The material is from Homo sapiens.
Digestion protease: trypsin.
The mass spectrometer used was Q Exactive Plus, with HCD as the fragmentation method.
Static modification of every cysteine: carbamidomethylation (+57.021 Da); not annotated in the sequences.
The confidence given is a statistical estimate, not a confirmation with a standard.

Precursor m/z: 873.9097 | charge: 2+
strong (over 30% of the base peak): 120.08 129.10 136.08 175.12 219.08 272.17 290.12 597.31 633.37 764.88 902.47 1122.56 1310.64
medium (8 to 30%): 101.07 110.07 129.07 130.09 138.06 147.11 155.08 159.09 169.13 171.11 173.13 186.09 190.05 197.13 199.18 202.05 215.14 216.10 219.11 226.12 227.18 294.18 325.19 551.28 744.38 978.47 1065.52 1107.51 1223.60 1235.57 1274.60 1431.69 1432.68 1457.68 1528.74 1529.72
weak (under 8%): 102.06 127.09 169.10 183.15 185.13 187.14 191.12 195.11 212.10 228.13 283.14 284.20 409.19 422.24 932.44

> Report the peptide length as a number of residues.
Residues: 16.

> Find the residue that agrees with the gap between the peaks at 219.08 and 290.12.
The distance between the peaks is 71.04, which fits the residue mass of alanine (A), 71.04.

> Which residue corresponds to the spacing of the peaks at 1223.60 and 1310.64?
That is a gap of 87.04, so it matches serine (S) (residue mass 87.03).

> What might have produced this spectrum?
AM(+15.99)AFSTGYPGDFTIPR (almost certain)

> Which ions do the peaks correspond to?
120.08,imm(F)
136.08,imm(Y)
155.08,b2-CH4SO
175.12,y1
187.14,internal-TI-CO
191.12,internal-AF-CO
197.13,internal-TI-H2O
215.14,internal-TI
219.08,b2
219.11,internal-AF
226.12,b3-CH4SO
272.17,y2
290.12,b3
633.37,y5
764.88,y14++
902.47,y8
1122.56,y10
1223.60,y11
1310.64,y12
1528.74,y14

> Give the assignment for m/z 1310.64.
What appears at m/z 1310.64 is y12, namely the last 12 residues (STGYPGDFTIPR), charge 1+.

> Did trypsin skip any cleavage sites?
Count: 0.

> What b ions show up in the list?
b2 and b3.

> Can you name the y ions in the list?
y1, y2, y5, y8, y10, y11, y12 and y14.